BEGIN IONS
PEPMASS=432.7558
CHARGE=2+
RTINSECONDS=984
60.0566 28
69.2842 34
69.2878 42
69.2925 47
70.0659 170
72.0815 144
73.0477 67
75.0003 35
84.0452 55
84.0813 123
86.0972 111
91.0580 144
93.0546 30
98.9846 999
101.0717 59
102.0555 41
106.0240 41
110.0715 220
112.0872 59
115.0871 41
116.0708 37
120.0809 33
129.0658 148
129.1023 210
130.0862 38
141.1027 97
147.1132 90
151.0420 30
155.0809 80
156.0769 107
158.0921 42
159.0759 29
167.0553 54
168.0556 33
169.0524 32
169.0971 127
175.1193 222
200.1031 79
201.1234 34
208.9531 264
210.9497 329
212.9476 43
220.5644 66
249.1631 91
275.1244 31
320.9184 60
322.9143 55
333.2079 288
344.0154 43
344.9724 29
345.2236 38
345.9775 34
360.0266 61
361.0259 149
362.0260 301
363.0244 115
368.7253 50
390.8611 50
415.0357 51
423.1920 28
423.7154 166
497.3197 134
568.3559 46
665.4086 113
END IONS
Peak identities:
147.1132,y1
497.3197,y4
249.1631,y4++
568.3559,y5
665.4086,y6
333.2079,y6++
368.7253,y7++
129.0658,b2
200.1031,b3
129.1023,y1-H2O
130.0862,y1-NH3
101.0717,a2
70.0659,imm P
84.0813,imm K-NH3
112.0872,imm R-NH3
Proposed sequence: GAAPAPPRK (very strong)
PTMs: none; Molecular formula: C38H65N13O10; Precursor error: -0.8 ppm; Backbone bonds with an ion: 5 of 8; Neutral mass: 863.497 Da

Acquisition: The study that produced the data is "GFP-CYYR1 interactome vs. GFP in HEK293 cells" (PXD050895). Sample: Homo sapiens. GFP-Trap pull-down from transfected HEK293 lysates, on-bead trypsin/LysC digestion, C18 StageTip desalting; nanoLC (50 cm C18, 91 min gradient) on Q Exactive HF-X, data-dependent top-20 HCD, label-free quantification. Conditions of this sample: strain: HEK293; material: cell lysate; extract: GFP-Trap affinity pull-down. The protein sample was treated with trypsin for digestion. The instrument in this experiment was Q Exactive HF-X; ions were fragmented by HCD.